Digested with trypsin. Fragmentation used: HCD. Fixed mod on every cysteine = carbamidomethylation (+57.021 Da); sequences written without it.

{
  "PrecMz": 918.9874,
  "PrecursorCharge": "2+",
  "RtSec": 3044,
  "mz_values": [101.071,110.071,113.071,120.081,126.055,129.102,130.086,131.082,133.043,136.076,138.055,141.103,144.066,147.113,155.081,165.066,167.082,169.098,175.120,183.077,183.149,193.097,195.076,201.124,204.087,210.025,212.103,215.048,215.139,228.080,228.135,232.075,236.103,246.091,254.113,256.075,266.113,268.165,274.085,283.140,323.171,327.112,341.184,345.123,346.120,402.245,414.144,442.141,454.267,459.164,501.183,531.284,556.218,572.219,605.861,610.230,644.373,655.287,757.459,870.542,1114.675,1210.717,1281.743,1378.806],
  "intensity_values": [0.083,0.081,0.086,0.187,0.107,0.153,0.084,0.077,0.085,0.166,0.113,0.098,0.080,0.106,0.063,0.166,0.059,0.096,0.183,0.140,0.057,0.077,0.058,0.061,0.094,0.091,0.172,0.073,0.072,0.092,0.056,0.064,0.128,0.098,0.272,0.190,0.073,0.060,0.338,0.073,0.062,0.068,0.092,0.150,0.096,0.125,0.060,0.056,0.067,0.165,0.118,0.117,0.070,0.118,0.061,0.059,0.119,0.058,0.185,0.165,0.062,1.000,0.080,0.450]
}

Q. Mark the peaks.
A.
y1	175.120
y3	402.245
y4	531.284
y5	644.373
y6	757.459
y7	870.542
y11	1210.717
y11^2+	605.861
y12	1281.743
y13	1378.806
b2	274.085
b3	345.123
b4	459.164
b5	556.218
b2-H2O	256.075
b3-H2O	327.112
b4-NH3	442.141
b6-NH3	610.230
a2	246.091
PA-CO internal	141.103
PG internal	155.081
PA internal	169.098
NP internal	212.103
NL internal	228.135
CA internal	232.075
ANP internal	283.140
PAPG internal	323.171
PGSV internal	341.184
CAN internal	346.120
PGSVI internal	454.267
Imm-C(cam)	133.043

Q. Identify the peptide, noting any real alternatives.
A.
1. (+42.01)-ACANPAPGSVILLENLR - 99%

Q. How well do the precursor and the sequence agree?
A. The calculated m/z is 918.9855, so the error is +2.1 ppm.

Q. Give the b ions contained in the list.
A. b2, b3, b4 and b5.

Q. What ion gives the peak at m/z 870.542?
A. At m/z 870.542: y7, corresponding to the last 7 residues (ILLENLR), charge 1+.